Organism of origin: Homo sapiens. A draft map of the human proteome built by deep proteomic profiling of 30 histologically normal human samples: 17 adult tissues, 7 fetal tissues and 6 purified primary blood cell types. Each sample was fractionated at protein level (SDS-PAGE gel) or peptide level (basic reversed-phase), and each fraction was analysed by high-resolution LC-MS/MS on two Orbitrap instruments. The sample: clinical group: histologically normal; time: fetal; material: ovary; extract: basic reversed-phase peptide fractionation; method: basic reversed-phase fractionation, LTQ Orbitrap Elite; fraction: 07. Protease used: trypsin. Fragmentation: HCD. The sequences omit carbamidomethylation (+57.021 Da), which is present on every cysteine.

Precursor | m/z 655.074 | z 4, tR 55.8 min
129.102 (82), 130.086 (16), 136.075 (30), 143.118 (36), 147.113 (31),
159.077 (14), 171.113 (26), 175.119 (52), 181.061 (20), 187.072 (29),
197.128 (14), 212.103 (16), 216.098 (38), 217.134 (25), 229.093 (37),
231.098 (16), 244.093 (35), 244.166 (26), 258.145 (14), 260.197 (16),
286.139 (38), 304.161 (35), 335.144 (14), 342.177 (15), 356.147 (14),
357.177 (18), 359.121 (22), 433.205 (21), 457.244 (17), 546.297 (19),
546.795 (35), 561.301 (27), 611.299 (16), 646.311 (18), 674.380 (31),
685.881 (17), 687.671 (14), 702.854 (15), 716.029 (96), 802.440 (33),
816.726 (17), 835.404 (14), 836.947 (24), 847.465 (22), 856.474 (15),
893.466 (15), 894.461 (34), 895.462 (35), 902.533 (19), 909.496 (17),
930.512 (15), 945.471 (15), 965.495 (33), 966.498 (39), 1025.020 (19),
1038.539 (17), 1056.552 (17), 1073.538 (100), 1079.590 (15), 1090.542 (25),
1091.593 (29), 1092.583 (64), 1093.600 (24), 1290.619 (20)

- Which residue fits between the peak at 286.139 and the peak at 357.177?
  Observed 71.038, residue mass 71.037, matched to alanine (A).

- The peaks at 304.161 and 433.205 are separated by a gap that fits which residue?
  gap=129.044; residue=glutamate (E); residue mass=129.043

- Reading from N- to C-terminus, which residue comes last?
  Arginine (R)

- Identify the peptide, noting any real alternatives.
  LGDADPNFDRLIAECQQLKEER
Conf.: near certain, 99%

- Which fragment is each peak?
  1073.54 is y17++ | 716.03 is y17+++ | 175.12 is y1 | 286.14 is b3 | 143.12 is a2 | 304.16 is y2 | 244.09 is int GDA | 894.46 is y14++ | 802.44 is y6 | 674.38 is y5 | 187.07 is int DA | 561.30 is y4 | 171.11 is b2 | 1090.54 is y8 | 836.95 is y13++ | 359.12 is int GDAD | 433.21 is y3 | 1290.62 is y10 | 1025.02 is y16++ | 357.18 is b4 | 457.24 is y7-NH3++ | 212.10 is int PN | 930.51 is y7 | 258.15 is a3 | 835.40 is y21+++ | 159.08 is int DA-CO

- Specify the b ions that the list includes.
  b2, b3 and b4.

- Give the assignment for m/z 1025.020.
  The peak at m/z 1025.020 is the ion y16++, which here means the last 16 residues (NFDRLIAECQQLKEER), charge 2+.

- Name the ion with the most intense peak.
  It is y17++ at m/z 1073.538: the last 17 residues (PNFDRLIAECQQLKEER), charge 2+.

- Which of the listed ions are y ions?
  y1, y2, y3, y4, y5, y6, y7, y8, y10, y13, y14, y16, y17 and y21.